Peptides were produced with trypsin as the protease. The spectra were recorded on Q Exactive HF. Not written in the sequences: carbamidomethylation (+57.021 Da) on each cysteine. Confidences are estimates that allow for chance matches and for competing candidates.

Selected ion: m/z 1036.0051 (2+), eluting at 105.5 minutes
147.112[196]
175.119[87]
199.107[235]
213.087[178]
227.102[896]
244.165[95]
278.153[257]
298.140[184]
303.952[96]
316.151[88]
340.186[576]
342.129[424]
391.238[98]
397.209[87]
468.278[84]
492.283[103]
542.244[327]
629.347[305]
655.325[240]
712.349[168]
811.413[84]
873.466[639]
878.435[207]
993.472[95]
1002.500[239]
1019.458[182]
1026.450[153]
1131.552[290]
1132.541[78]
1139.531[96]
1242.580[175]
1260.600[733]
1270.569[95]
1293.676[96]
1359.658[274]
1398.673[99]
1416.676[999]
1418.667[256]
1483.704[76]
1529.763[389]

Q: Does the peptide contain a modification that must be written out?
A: Nope.

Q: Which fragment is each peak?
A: 147.112 is y1, 278.153 is y2, 391.238 is y3, 492.283 is y4, 629.347 is y5, 873.466 is y7, 1002.500 is y8, 1131.552 is y9, 1260.600 is y10, 1359.658 is y11, 1416.676 is y12, 1529.763 is y13, 878.435 is y15^2, 316.151 is b3, 542.244 is b5, 655.325 is b6, 712.349 is b7, 811.413 is b8, 1242.580 is y10-H2O, 1398.673 is y12-H2O, 298.140 is b3-H2O, 199.107 is int PE-CO, 213.087 is int DP, 227.102 is int PE, 340.186 is int PEL, 342.129 is int DPE, 397.209 is int PELG

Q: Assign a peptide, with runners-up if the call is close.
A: LSDPELGVEEEPFHTIMK, almost certain

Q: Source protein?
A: Condensin complex subunit 1 (NCAPD2, Q15021), residues 1174 to 1191.